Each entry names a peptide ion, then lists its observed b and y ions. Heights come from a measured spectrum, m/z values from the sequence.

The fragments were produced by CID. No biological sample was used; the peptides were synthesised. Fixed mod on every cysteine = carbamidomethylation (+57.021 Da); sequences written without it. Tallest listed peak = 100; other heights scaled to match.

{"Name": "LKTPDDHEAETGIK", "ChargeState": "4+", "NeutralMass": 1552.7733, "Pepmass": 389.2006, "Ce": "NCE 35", "ions": [[121.597, 1, "b2(2+)"], [147.113, 9, "y1"], [159.113, 2, "y3(2+)"], [172.121, 2, "b3(2+)"], [209.637, 10, "y4(2+)"], [220.647, 1, "b4(2+)"], [242.186, 12, "b2"], [260.197, 7, "y2"], [269.805, 3, "b7(3+)"], [274.158, 1, "y5(2+)"], [278.160, 9, "b5(2+)"], [295.487, 1, "y8(3+)"], [309.676, 2, "y6(2+)"], [312.819, 15, "b8(3+)"], [317.218, 43, "y3"], [333.830, 1, "y9(3+)"], [335.674, 1, "b6(2+)"], [336.498, 24, "b9(3+)"], [343.234, 4, "b3"], [372.172, 2, "y10(3+)"], [374.198, 21, "y7(2+)"], [379.512, 30, "b10(3+)"], [404.203, 9, "b7(2+)"], [404.523, 9, "y11(3+)"], [413.195, 8, "b11(3+)"], [418.266, 44, "y4"], [432.202, 28, "b12(3+)"], [438.205, 9, "y12(3+)"], [440.287, 1, "b4"], [442.727, 5, "y8(2+)"], [469.897, 5, "b13(3+)"], [480.904, 100, "y13(3+)"], [500.241, 9, "y9(2+)"], [504.243, 28, "b9(2+)"], [547.309, 13, "y5"], [555.314, 9, "b5"], [557.754, 5, "y10(2+)"], [568.765, 57, "b10(2+)"], [606.281, 3, "y11(2+)"], [618.346, 3, "y6"], [619.288, 5, "b11(2+)"], [647.799, 17, "b12(2+)"], [656.804, 3, "y12(2+)"], [670.341, 1, "b6"], [704.341, 1, "b13(2+)"], [747.388, 1, "y7"], [807.400, 1, "b7"], [884.447, 1, "y8"], [936.442, 1, "b8"], [1211.554, 1, "y11"]]}

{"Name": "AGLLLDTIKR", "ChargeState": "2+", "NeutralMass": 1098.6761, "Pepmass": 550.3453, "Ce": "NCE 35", "ions": [[175.119, 6, "y1"], [242.150, 25, "b3"], [303.214, 7, "y2"], [316.690, 1, "y5(2+)"], [355.234, 20, "b4"], [373.232, 6, "y6(2+)"], [416.298, 6, "y3"], [429.774, 45, "y7(2+)"], [463.289, 1, "b9(2+)"], [468.318, 11, "b5"], [486.316, 19, "y8(2+)"], [514.827, 16, "y9(2+)"], [517.346, 36, "y4"], [583.345, 8, "b6"], [632.373, 80, "y5"], [684.393, 4, "b7"], [745.457, 100, "y6"], [797.477, 4, "b8"], [858.541, 24, "y7"], [925.572, 1, "b9"], [971.625, 1, "y8"], [1028.646, 1, "y9"]]}

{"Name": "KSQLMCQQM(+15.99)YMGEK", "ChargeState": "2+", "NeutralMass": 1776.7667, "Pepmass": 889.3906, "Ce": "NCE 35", "ions": [[276.155, 5, "y2"], [333.177, 52, "y3"], [344.193, 11, "b3"], [457.277, 22, "b4"], [464.217, 60, "y4"], [515.720, 4, "y8(2+)"], [588.317, 33, "b5"], [595.736, 4, "y9(2+)"], [627.281, 72, "y5"], [657.786, 5, "b10(2+)"], [661.256, 16, "y10(2+)"], [717.798, 17, "y11(2+)"], [723.306, 6, "b11(2+)"], [748.348, 35, "b6"], [774.316, 68, "y6"], [781.827, 14, "y12(2+)"], [816.338, 7, "b13(2+)"], [825.343, 100, "y13(2+)"], [876.407, 25, "b7"], [902.375, 20, "y7"], [1004.465, 27, "b8"], [1030.433, 16, "y8"], [1151.501, 32, "b9"], [1190.464, 93, "y9"], [1314.564, 31, "b10"], [1321.504, 71, "y10"], [1434.588, 27, "y11"], [1445.604, 50, "b11"], [1502.626, 10, "b12"], [1562.647, 4, "y12"], [1631.668, 26, "b13"], [1649.679, 28, "y13"]]}

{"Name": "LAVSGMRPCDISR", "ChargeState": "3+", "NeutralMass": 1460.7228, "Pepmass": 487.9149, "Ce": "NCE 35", "ions": [[175.119, 2, "y1"], [185.128, 13, "b2"], [188.121, 1, "y3(2+)"], [262.151, 1, "y2"], [284.197, 6, "b3"], [358.200, 2, "b7(2+)"], [371.229, 5, "b4"], [375.235, 5, "y3"], [406.726, 1, "b8(2+)"], [428.250, 3, "b5"], [452.227, 5, "y7(2+)"], [517.747, 5, "y8(2+)"], [544.255, 1, "b10(2+)"], [546.258, 23, "y9(2+)"], [559.291, 2, "b6"], [589.774, 55, "y10(2+)"], [639.308, 100, "y11(2+)"], [644.313, 2, "b12(2+)"], [650.293, 1, "y5"], [674.827, 18, "y12(2+)"], [715.392, 1, "b7"], [747.345, 3, "y6"], [812.445, 1, "b8"], [903.447, 1, "y7"], [1087.502, 1, "b10"]]}